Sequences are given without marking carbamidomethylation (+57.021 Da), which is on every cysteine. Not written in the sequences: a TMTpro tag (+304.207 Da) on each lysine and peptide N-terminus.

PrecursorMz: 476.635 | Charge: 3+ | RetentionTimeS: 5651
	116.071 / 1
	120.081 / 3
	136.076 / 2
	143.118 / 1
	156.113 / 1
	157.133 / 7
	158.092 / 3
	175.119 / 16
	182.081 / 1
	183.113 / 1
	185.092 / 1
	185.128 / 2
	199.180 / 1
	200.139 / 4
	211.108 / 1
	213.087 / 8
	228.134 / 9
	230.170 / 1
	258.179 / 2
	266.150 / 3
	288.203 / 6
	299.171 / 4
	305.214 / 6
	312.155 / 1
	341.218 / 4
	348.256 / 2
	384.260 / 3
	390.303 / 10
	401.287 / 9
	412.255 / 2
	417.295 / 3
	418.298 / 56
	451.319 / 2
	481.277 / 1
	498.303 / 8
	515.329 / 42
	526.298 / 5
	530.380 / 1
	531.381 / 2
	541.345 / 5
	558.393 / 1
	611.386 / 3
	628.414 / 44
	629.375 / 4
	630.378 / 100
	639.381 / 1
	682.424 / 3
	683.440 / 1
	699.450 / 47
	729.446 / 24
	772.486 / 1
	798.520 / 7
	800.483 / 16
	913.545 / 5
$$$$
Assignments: 175.119 = y1 +R; 288.203 = y2 +L; 401.287 = y3 +L; 515.329 = y4 +N; 628.414 = y5 +L; 699.450 = y6 +A; 798.520 = y7 +V; 913.545 = y8 +D; 418.298 = b1 +L; 630.378 = b3 +PD; 729.446 = b4 +V; 800.483 = b5 +A; 158.092 = y1-NH3; 384.260 = y3-NH3; 498.303 = y4-NH3; 611.386 = y5-NH3; 682.424 = y6-NH3; 390.303 = a1; 772.486 = a5; 157.133 = internal-AL-CO; 185.092 = internal-PD-CO; 185.128 = internal-AL; 200.139 = internal-LN-CO; 213.087 = internal-PD; 228.134 = internal-LN; 299.171 = internal-ALN; 312.155 = internal-PDV; 341.218 = internal-LNL; 412.255 = internal-ALNL; 305.214 = tag ion
Possible peptides:
1. LPDVALNLLR, 99%
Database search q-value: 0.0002 | Species: Rattus norvegicus | Neutral mass: 1426.883 Da

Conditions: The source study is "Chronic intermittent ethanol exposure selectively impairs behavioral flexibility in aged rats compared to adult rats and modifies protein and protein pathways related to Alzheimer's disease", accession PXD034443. Sample from Rattus norvegicus. Sample details: material: hippocampus; time: young adult (8 weeks old at start); tmt mix: ethanol gavage and water gavage rats; fraction: 17. The protease used was trypsin. Instrument of acquisition: Q Exactive HF.